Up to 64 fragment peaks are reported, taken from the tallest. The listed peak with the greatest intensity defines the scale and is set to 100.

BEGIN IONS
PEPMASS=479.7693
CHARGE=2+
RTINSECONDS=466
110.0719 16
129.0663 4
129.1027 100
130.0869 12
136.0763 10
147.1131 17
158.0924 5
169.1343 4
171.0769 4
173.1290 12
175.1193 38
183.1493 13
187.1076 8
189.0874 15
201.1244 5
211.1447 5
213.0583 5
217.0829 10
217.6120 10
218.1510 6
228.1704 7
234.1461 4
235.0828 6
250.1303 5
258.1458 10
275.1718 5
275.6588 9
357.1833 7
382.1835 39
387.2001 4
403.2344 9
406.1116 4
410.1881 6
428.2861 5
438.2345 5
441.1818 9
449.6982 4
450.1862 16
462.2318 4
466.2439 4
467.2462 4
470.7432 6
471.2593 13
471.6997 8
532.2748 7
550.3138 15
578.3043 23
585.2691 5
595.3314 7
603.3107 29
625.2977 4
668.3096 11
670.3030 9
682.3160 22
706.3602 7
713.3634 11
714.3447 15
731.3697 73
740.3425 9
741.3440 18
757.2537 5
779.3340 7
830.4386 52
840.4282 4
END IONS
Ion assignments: y1 +R at 175.1193, y3 +ID at 403.2344, y4 +E at 532.2748, y5 +A at 603.3107, y6 +Q at 731.3697, y7 +V at 830.4386, b2 +KV at 228.1704, y1-NH3 at 158.0924, y6-H2O at 713.3634, y6-NH3 at 714.3447, y6-H2O^2 at 357.1833, b2-NH3 at 211.1447, precursor-NH3^2 at 471.2593
Peptide: KVQAEIDR, probability 0.99
PTMs: none | Cleavages seen: 6 of 7 | Observed mass: 957.524 Da | Order not shown by the fragments: I6-D7

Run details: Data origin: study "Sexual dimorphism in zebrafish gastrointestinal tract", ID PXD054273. This one is from Danio rerio. Proteolytic enzyme: trypsin. Setup: Q Exactive HF, HCD.